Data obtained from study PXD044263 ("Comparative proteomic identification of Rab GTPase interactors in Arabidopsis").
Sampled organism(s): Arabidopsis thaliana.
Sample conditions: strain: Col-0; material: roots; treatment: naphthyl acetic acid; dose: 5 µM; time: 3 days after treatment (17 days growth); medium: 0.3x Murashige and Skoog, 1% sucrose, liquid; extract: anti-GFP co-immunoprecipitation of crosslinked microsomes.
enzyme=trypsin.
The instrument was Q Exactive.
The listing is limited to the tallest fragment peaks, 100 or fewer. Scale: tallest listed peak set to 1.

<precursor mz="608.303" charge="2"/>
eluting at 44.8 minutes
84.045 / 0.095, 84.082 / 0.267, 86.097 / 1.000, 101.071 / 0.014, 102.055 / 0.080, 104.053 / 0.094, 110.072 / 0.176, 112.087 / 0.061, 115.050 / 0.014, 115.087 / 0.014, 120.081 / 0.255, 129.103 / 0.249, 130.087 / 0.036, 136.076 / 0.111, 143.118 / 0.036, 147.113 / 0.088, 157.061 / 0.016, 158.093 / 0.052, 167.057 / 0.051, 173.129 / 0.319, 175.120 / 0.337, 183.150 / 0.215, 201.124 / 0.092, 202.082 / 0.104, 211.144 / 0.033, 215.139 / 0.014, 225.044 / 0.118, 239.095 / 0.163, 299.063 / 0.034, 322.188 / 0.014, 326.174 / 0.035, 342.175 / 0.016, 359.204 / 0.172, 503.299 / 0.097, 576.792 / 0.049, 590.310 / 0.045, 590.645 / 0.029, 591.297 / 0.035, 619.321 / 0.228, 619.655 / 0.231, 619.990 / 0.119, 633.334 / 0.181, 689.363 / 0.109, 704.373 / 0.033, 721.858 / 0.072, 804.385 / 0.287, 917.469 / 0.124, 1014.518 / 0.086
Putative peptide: SNPLDADNLTR
Match confidence: near certain, 99%
Modifications: none | Theoretical neutral mass: 1214.5891 Da | Share of listed intensity explained: 38% | Cleavages seen: 6 of 10 | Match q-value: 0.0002
Fragment matches: y1 at 175.120 | y4 at 503.299 | y6 at 689.363 | y7 at 804.385 | y8 at 917.469 | y9 at 1014.518 | b2 at 202.082 | y1-17 at 158.093 | int PLD at 326.174 | imm(L/I) at 86.097 | imm(R-17) at 112.087